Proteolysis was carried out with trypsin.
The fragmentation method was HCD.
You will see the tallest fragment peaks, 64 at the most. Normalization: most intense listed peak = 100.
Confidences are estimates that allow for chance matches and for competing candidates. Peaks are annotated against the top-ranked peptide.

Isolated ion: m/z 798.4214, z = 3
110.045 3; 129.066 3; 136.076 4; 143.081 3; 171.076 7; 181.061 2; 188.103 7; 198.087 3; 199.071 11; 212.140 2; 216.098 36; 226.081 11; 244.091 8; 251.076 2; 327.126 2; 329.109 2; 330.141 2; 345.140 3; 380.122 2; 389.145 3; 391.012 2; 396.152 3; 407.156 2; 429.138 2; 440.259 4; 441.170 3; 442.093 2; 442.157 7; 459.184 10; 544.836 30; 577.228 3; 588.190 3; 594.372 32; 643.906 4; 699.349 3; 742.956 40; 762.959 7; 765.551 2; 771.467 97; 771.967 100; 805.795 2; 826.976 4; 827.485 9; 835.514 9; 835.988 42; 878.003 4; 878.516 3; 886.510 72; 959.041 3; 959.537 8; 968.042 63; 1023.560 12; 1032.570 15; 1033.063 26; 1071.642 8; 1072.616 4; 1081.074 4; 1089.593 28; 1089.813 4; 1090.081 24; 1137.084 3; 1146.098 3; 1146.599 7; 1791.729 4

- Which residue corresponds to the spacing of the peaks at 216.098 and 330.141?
  The separation is 114.043, consistent with asparagine (N) at residue mass 114.043.

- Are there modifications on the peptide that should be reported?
  Nope.

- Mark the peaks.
  440.259 -> y4 | 835.514 -> y8 | 544.836 -> y10(2+) | 594.372 -> y11(2+) | 643.906 -> y12(2+) | 742.956 -> y14(2+) | 771.467 -> y15(2+) | 835.988 -> y16(2+) | 886.510 -> y17(2+) | 968.042 -> y18(2+) | 1032.570 -> y19(2+) | 1089.593 -> y20(2+) | 216.098 -> b2 | 330.141 -> b3 | 459.184 -> b4 | 1071.642 -> y10-NH3 | 762.959 -> y15-NH3(2+) | 826.976 -> y16-H2O(2+) | 878.003 -> y17-NH3(2+) | 959.041 -> y18-H2O(2+) | 959.537 -> y18-NH3(2+) | 1023.560 -> y19-H2O(2+) | 1081.074 -> y20-NH3(2+) | 198.087 -> b2-H2O | 199.071 -> b2-NH3 | 441.170 -> b4-H2O | 442.157 -> b4-NH3 | 188.103 -> a2 | 226.081 -> internal-NE-H2O | 244.091 -> internal-NE | 345.140 -> internal-TNE | 389.145 -> internal-NEY-H2O | 407.156 -> internal-NEY | 136.076 -> Imm-Y | 771.967 -> y15(2+) 13C | 1033.063 -> y19(2+) 13C

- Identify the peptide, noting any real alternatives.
  NTNEYTEGPTVVPRPGLKPAPR
Confidence: confident
Other candidates: none in contention